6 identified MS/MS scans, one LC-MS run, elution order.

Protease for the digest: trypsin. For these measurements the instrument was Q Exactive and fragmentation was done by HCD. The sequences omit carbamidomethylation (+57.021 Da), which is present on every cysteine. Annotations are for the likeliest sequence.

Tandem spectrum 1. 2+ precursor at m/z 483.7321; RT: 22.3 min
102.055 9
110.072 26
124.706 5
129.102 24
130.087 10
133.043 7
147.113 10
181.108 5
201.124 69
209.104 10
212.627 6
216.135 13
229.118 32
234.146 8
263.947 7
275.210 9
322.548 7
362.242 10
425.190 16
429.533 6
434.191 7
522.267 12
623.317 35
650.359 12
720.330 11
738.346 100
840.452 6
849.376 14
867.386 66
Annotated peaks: 147.113 = y1, 275.210 = y2, 362.242 = y3, 522.267 = y4, 623.317 = y5, 738.346 = y6, 867.386 = y7, 434.191 = y7^2, 229.118 = b2, 129.102 = y1-H2O, 130.087 = y1-NH3, 720.330 = y6-H2O, 849.376 = y7-H2O, 425.190 = y7-H2O^2, 201.124 = a2, 216.135 = internal SK, 102.055 = imm E, 133.043 = imm C(cam)
Peptide: VEDTCSKK (99%)

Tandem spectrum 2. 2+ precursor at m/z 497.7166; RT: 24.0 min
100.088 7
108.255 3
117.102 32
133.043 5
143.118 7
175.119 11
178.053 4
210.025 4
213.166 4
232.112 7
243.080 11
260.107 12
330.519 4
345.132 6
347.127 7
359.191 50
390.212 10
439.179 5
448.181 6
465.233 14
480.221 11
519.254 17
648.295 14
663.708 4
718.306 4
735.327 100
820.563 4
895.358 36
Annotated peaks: 175.119 = y1, 390.212 = y3, 519.254 = y4, 648.295 = y5, 735.327 = y6, 895.358 = y7, 448.181 = y7^2, 260.107 = b2, 718.306 = y6-NH3, 439.179 = y7-H2O^2, 232.112 = a2, 133.043 = imm C(cam)
Peptide: VCSEEQSR (99%)

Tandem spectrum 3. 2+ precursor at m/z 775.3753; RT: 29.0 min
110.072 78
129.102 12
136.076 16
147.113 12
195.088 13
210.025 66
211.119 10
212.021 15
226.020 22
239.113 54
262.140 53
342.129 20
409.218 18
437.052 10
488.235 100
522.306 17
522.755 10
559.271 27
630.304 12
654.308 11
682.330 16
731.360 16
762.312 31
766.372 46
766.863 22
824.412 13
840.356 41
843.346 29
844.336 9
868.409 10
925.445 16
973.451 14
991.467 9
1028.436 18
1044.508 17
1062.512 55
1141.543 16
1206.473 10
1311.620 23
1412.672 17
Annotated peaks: 147.113 = y1, 262.140 = y2, 488.235 = y4, 559.271 = y5, 630.304 = y6, 731.360 = y7, 868.409 = y8, 1028.436 = y9, 1141.543 = y10, 1311.620 = y12, 1412.672 = y13, 239.113 = b2, 409.218 = b4, 522.306 = b5, 682.330 = b6, 991.467 = b9, 1062.512 = b10, 129.102 = y1-H2O, 973.451 = b9-H2O, 1044.508 = b10-H2O, 522.755 = b10-H2O^2, 211.119 = a2, 766.372 = precursor-H2O^2, 766.863 = precursor-NH3^2, 342.129 = internal PED, 110.072 = imm H
Peptide: HTGLLCHTAAPEDK (99%)

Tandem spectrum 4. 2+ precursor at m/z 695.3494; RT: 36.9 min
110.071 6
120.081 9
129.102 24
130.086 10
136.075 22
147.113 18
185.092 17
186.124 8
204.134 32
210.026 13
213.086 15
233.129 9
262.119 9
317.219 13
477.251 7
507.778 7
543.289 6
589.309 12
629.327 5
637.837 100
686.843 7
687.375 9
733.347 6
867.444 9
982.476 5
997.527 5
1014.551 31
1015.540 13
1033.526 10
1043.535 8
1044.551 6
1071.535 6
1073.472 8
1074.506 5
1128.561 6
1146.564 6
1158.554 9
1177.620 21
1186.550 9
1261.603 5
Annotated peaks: 147.113 = y1, 204.134 = y2, 317.219 = y3, 477.251 = y4, 687.375 = y6, 1014.551 = y9, 507.778 = y9^2, 1177.620 = y10, 589.309 = y10^2, 637.837 = y11^2, 213.086 = b2, 1073.472 = b9, 1186.550 = b10, 129.102 = y1-H2O, 130.086 = y1-NH3, 186.124 = y2-H2O, 997.527 = y9-NH3, 629.327 = y11-NH3^2, 185.092 = a2, 686.843 = precursor-NH3^2, 136.075 = imm Y
Peptide: DPYGNRPLCLGK (99%)

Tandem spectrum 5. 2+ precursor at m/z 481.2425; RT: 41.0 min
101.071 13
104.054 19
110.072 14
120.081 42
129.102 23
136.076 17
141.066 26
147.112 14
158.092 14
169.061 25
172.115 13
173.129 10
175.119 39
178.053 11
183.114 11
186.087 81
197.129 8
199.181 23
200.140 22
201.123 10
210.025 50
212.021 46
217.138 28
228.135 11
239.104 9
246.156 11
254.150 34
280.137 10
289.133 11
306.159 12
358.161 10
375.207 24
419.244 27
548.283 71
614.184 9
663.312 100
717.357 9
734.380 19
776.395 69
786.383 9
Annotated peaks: 175.119 = y1, 306.159 = y2, 419.244 = y3, 548.283 = y4, 663.312 = y5, 776.395 = y6, 186.087 = b2, 289.133 = y2-NH3, 169.061 = b2-NH3, 158.092 = a2, 200.140 = internal NI-CO, 228.135 = internal NI, 358.161 = internal IDE, 104.054 = imm M
Peptide: ANIDEIMR (99%)

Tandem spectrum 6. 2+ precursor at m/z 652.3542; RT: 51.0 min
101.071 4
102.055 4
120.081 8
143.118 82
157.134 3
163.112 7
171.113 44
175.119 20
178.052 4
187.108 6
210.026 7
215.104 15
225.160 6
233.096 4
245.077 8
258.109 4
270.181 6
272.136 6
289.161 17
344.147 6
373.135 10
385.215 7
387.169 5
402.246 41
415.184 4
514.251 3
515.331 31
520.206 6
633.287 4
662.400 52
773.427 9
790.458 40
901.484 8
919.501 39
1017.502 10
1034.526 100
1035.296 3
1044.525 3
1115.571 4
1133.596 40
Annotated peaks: 175.119 = y1, 289.161 = y2, 402.246 = y3, 515.331 = y4, 662.400 = y5, 790.458 = y6, 919.501 = y7, 1034.526 = y8, 1133.596 = y9, 171.113 = b2, 270.181 = b3, 514.251 = b5, 272.136 = y2-NH3, 773.427 = y6-NH3, 901.484 = y7-H2O, 1017.502 = y8-NH3, 143.118 = a2, 187.108 = internal VD-CO, 215.104 = internal VD, 245.077 = internal DE, 258.109 = internal EQ, 344.147 = internal VDE, 373.135 = internal DEQ, 520.206 = internal DEQF, 101.071 = imm Q, 102.055 = imm E, 120.081 = imm F
Peptide: GIVDEQFILNR (99%)